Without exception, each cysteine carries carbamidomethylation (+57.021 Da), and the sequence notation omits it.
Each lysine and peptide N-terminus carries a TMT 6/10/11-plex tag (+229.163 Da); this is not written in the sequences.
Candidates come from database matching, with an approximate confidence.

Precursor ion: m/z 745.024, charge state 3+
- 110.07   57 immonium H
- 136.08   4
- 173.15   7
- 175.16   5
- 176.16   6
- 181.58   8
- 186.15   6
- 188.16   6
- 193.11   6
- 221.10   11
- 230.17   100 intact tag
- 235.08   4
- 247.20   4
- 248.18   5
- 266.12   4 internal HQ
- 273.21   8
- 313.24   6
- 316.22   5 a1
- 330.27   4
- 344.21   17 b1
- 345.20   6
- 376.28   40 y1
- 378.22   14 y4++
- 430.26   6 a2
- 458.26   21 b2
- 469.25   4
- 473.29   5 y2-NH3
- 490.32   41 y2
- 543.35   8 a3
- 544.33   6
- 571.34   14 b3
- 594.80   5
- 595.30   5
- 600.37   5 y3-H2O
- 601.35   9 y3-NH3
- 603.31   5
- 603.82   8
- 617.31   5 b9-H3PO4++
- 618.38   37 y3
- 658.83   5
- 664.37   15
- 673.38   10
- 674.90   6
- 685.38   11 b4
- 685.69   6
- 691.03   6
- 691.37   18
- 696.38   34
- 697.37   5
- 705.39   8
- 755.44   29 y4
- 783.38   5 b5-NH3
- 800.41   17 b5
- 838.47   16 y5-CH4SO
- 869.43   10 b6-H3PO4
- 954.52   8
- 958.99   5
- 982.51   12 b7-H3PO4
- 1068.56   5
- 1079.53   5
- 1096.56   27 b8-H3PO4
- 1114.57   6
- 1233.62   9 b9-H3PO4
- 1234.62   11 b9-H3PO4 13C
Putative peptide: NNLNDS[+79.9663]LNHM[+15.9949]HQNK
Posterior probability: 0.99
Modifications: phosphorylation on S6 and oxidation on M10 | Chemical formula: C83[13C]8H148N27[15N]2O32PS | Calculated mass: 2232.0513 Da | Bond coverage: 9 of 13 | Protein's organism: Plasmodium falciparum | Stretches of unproven order: S6-M10

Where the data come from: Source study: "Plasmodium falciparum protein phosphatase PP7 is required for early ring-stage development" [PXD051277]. Sample: Plasmodium falciparum 3D7. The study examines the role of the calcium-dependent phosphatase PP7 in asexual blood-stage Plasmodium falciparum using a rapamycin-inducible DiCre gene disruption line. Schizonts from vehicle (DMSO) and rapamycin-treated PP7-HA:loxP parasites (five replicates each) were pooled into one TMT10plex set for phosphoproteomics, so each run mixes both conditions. Conditions of this sample: strain: 3D7 DiCre PP7-HA:loxP; material: schizonts (saponin-lysed parasite pellet); medium: RPMI 1640 with Albumax II in human erythrocytes; extract: SMOAC phosphopeptide enrichment, basic reversed-phase fractionation; tmt channels: vehicle (DMSO) vs rapamycin-induced PP7 disruption, 5 each; fraction: fraction 4. enzyme=trypsin. Spectra were acquired by HCD fragmentation; the instrument was Orbitrap Eclipse.